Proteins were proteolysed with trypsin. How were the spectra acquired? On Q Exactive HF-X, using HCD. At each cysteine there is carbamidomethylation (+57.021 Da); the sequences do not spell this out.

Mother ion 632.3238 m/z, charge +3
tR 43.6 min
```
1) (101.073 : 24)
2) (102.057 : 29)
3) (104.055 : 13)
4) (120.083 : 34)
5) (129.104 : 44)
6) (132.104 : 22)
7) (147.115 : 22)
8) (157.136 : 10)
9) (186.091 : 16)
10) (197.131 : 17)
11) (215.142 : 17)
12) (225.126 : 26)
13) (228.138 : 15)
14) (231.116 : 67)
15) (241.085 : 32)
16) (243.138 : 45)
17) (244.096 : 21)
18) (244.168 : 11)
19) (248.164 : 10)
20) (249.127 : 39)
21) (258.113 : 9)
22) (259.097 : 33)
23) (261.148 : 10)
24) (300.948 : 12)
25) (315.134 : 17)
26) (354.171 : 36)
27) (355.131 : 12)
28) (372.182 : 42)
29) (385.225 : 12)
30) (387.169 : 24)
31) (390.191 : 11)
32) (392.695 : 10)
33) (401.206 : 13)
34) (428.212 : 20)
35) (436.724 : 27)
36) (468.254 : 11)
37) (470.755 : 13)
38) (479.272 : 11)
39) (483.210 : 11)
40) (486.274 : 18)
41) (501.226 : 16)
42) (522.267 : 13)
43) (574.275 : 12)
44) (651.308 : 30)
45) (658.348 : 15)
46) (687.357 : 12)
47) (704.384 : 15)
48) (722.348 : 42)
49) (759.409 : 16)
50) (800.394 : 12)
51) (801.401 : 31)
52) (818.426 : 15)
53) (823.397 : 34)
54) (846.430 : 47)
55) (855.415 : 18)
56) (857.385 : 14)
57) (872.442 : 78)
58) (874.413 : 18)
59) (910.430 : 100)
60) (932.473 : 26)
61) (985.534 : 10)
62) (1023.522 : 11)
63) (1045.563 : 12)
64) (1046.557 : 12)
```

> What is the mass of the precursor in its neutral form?
(m/z − 1.00728) × 3 = 1893.950 Da.

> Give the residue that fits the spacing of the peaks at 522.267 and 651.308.
A residue mass of 129.043, that of glutamate (E), matches the observed gap of 129.041.

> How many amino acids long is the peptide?
Residues: 17.

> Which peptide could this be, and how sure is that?
  MKANELNALSTAEM(ox)VEK (very high, 99%)

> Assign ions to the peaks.
910.430 y8; 872.442 b8; 846.430 y8-CH4SO; 129.104 y1-H2O; 722.348 y6; 823.397 y7; 801.401 b7; 651.308 y5; 102.057 Imm-E; 436.724 b8²⁺; 147.115 y1; 428.212 b8-NH3²⁺; 855.415 b8-NH3; 315.134 internal ANE; 658.348 y6-CH4SO; 401.206 b7²⁺; 104.055 Imm-M; 522.267 y4; 687.357 b6; 574.275 b5; 1023.522 y9; 392.695 b7-NH3²⁺; 985.534 b9
Probably co-isolated: EFQENEALNNAFTHTK [z=3] - 248.164 y2; 385.225 y3; 486.274 y4; 704.384 y6; 818.426 y7; 932.473 y8; 1045.563 y9